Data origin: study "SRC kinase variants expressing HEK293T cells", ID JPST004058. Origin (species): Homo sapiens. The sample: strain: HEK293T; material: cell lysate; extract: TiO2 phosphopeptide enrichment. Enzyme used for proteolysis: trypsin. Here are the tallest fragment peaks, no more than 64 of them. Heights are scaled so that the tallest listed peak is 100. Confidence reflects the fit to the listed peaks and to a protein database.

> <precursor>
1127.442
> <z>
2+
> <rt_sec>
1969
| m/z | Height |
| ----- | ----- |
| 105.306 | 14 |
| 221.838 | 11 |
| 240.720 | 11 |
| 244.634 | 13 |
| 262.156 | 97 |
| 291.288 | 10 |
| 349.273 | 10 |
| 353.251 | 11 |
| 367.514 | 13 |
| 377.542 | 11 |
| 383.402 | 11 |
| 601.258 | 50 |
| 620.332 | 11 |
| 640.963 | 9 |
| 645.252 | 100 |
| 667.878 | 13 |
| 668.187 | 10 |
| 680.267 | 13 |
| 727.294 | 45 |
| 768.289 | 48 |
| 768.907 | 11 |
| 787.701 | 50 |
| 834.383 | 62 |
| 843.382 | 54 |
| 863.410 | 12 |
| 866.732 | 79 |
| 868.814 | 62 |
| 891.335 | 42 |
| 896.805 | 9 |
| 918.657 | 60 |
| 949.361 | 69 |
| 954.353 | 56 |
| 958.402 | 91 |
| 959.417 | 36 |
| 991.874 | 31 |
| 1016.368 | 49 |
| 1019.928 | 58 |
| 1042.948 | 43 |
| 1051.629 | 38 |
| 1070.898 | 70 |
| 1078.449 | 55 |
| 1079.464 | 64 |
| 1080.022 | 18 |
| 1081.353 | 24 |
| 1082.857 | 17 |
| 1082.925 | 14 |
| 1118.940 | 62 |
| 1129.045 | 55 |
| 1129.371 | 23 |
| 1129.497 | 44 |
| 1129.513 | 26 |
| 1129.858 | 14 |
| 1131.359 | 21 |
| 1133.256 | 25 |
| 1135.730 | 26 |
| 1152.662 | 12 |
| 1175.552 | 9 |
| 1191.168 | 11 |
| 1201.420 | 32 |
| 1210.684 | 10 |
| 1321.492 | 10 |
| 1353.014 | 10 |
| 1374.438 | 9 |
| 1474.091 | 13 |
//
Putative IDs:
1. KDELS[Phospho]DWS[Phospho]LAGEDDRDSR (prob. 55%)
Neutral mass: 2252.869 Da
Peak labels: 262.156: y2, 1118.940: precursor-NH3++, 954.353: b7, 1078.449: precursor-H3PO4++, 768.289: b6